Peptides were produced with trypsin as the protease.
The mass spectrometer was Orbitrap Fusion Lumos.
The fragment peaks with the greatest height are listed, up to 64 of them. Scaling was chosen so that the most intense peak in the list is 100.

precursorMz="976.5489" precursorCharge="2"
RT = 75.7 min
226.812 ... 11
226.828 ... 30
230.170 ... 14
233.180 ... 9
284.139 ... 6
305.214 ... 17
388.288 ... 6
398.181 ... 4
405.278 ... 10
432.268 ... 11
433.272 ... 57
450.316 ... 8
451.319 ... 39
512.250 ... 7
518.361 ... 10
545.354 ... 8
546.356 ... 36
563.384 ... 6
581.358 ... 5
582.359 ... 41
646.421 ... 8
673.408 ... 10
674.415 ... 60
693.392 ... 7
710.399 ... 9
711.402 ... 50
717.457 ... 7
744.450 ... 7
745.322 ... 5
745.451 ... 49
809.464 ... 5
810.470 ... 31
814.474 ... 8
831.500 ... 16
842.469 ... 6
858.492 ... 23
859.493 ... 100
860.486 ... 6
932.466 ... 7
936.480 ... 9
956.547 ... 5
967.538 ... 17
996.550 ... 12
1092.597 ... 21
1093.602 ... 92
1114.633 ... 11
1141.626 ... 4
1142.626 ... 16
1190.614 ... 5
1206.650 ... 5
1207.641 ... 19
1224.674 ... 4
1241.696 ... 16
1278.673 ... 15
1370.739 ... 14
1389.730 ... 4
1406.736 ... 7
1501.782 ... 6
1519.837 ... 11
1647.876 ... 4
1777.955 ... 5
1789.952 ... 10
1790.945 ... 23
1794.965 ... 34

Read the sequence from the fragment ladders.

The precursor m/z of 976.5489 at charge 2+ translates to a neutral mass of 1951.083 Da.

The y series goes from the C-terminus, and its starting value is water plus a proton (19.018):
y1 451.319: +432.301 = K(+304.21)
y2 582.359: +131.040 = M
y3 711.402: +129.043 = E
y4 810.470: +99.068 = V
y5 996.550: +186.080 = W
y6 1093.602: +97.052 = P
y7 1207.641: +114.039 = N
y8 1278.673: +71.032 = A
y9 1406.736: +128.063 = Q
y10 1519.837: +113.101 = L/I
Spacing between the final y ion and MH+: 432.25 = Q with the terminal +304.21

b ions in order from the N-terminus, measured from a proton (1.007):
b1 433.272: +432.265 = Q with the terminal +304.21
b2 546.356: +113.084 = L/I
b3 674.415: +128.059 = Q
b4 745.451: +71.036 = A
b5 859.493: +114.042 = N
b6 956.547: +97.054 = P
b7 1142.626: +186.079 = W
b8 1241.696: +99.070 = V
b9 1370.739: +129.043 = E
b10 1501.782: +131.043 = M
Difference between MH+ less water and the last b ion: 432.30 = K(+304.21)

Match = (+304.21)-QLQANPWVEMK(+304.21), mass (calc.) = 1951.085 Da. Telling L from I takes more than these masses.

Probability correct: 99%
Explained peaks:
| m/z | ion |
|---|---|
| 859.49 | b5 |
| 1093.60 | y6 |
| 674.42 | b3 |
| 433.27 | b1 |
| 711.40 | y3 |
| 745.45 | b4 |
| 582.36 | y2 |
| 451.32 | y1 |
| 546.36 | b2 |
| 810.47 | y4 |
| 1207.64 | y7 |
| 305.21 | whole tag |
| 967.54 | parent-H2O++ |
| 1241.70 | b8 |
| 1142.63 | b7 |
| 831.50 | a5 |
| 1278.67 | y8 |
| 1370.74 | b9 |
| 996.55 | y5 |
| 1114.63 | a7 |
| 1519.84 | y10 |
| 405.28 | a1 |
| 518.36 | a2 |
| 646.42 | a3 |
| 717.46 | a4 |
| 1406.74 | y9 |
| 512.25 | PWVE internal |
| 693.39 | y3-H2O |
| 284.14 | PW internal |
| 842.47 | b5-NH3 |
| 1501.78 | b10 |
| 1190.61 | y7-NH3 |
| 956.55 | b6 |
| 398.18 | NPW internal |
| 1224.67 | b8-NH3 |